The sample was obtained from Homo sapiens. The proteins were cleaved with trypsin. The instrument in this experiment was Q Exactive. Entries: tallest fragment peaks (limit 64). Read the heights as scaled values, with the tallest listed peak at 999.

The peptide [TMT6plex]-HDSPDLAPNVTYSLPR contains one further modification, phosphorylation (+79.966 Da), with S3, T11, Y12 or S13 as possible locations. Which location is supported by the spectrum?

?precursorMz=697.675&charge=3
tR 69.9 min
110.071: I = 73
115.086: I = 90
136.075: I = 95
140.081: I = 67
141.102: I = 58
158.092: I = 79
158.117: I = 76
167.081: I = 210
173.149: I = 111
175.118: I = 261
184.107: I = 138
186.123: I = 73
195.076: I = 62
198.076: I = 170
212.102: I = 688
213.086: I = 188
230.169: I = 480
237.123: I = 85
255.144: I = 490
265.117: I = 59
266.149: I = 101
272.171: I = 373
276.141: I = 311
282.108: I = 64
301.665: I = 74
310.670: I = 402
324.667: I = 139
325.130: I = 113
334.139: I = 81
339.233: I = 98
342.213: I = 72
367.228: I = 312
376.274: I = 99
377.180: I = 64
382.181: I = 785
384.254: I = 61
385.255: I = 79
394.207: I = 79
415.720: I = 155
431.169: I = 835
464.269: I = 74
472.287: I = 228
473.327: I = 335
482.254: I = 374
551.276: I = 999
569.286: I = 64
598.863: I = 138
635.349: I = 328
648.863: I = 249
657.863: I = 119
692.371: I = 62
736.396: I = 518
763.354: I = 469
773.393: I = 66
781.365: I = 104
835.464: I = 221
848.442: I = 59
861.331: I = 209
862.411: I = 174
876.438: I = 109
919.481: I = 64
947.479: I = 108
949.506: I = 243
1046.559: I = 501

Ion(s) b5++ at 431.169, y6 at 736.396 and y9 at 1046.559: match for S3, no match for T11. It is S3, and not Y12, that fits b5++ at 431.169, y6 at 736.396 and y9 at 1046.559. A fit to b5++ at 431.169, y6 at 736.396 and y9 at 1046.559 is obtained with S3 and not with S13. S3 carries the modification: [TMT6plex]-HDS[Phospho]PDLAPNVTYSLPR.

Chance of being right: 0.99
Fragment assignments: 175.118 = y1, 272.171 = y2, 385.255 = y3, 472.287 = y4, 635.349 = y5, 736.396 = y6, 835.464 = y7, 949.506 = y8, 1046.559 = y9, 367.228 = b1, 482.254 = b2, 325.130 = b3++, 861.331 = b5, 431.169 = b5++, 158.092 = y1-NH3, 255.144 = y2-NH3, 551.276 = b3-H3PO4, 276.141 = b3-H3PO4++, 324.667 = b4-H3PO4++, 763.354 = b5-H3PO4, 382.181 = b5-H3PO4++, 876.438 = b6-H3PO4, 947.479 = b7-H3PO4, 339.233 = a1, 184.107 = int PN-CO, 212.102 = int PN, 213.086 = int PD, 237.123 = int TY-CO, 265.117 = int TY, 110.071 = imm. H, 136.075 = imm. Y, 230.169 = tag ion